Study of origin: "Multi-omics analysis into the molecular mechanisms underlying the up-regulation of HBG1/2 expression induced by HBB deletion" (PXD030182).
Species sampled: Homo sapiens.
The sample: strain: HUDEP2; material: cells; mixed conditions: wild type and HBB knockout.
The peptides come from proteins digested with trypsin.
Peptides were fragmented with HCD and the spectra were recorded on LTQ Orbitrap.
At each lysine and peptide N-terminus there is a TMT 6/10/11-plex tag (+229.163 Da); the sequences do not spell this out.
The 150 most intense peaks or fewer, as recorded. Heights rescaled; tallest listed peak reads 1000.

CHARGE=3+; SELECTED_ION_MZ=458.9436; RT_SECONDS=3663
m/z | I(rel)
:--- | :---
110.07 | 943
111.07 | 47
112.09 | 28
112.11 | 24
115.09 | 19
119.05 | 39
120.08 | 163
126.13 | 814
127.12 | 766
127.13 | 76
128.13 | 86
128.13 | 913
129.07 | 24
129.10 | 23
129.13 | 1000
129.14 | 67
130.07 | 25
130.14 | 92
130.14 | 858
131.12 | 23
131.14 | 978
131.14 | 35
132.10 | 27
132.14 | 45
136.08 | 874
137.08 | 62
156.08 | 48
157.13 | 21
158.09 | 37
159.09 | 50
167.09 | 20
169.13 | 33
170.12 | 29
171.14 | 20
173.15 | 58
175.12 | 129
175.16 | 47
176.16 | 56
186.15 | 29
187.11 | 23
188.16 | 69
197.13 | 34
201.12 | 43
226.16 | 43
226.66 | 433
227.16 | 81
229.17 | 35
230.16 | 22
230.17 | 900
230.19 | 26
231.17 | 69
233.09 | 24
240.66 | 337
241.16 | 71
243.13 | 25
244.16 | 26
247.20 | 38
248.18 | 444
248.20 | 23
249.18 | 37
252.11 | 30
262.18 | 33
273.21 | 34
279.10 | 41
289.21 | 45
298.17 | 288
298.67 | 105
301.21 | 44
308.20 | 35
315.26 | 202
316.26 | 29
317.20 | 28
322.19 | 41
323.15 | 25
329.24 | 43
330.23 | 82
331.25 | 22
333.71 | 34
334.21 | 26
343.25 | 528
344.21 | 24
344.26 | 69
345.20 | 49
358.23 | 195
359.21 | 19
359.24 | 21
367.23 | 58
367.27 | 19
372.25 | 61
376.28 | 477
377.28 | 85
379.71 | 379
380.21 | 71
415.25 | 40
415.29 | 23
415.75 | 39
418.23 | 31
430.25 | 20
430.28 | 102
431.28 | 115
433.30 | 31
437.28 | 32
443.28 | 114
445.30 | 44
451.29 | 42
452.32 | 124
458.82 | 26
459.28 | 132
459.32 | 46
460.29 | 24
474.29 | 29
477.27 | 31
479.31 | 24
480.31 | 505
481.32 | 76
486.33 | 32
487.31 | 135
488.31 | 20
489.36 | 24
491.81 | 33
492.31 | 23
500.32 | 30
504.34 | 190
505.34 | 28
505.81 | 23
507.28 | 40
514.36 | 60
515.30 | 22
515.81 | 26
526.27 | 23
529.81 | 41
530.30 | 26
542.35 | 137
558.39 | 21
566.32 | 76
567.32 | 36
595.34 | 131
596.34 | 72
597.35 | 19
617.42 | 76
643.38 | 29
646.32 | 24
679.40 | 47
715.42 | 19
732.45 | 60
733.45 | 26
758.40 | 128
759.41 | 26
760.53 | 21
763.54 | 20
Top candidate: LHYDIQK
Probability: 85%
Alternative assignments: LHYDLQK [10%]
Modifications: only the fixed ones | Formula: C58[13C]8H105N13[15N]2O16 | Theoretical neutral mass: 1373.8073 Da | Error: +1.2 ppm | Observed mass: 1373.809 Da | Residues whose order the peaks leave open: none
Peak labels (best match): {"110.07": "immonium H", "111.07": "immonium H isotope", "126.13": "reporter ion", "127.12": "reporter ion", "127.13": "reporter ion", "128.13": "reporter ion", "128.13": "reporter ion", "129.13": "reporter ion", "129.14": "reporter ion", "130.14": "reporter ion", "130.14": "reporter ion", "131.14": "reporter ion", "131.14": "reporter ion", "132.14": "reporter ion isotope", "136.08": "immonium Y", "137.08": "immonium Y isotope", "230.17": "cleaved tag", "231.17": "cleaved tag isotope", "240.66": "b2++", "241.16": "b2++ isotope", "244.16": "y2-NH3++", "279.10": "YD internal", "315.26": "a1+", "316.26": "a1+ isotope", "322.19": "b3++", "343.25": "b1+", "344.26": "b1+ isotope", "376.28": "y1+", "377.28": "y1+ isotope", "379.71": "b4++", "380.21": "b4++ isotope", "452.32": "a2+", "480.31": "b2+", "481.32": "b2+ isotope", "486.33": "y2-H2O+", "487.31": "y2-NH3+", "488.31": "y2-NH3+ isotope", "504.34": "y2+", "505.34": "y2+ isotope", "617.42": "y3+", "643.38": "b3+", "715.42": "y4-NH3+", "732.45": "y4+", "733.45": "y4+ isotope", "758.40": "b4+", "759.41": "b4+ isotope"}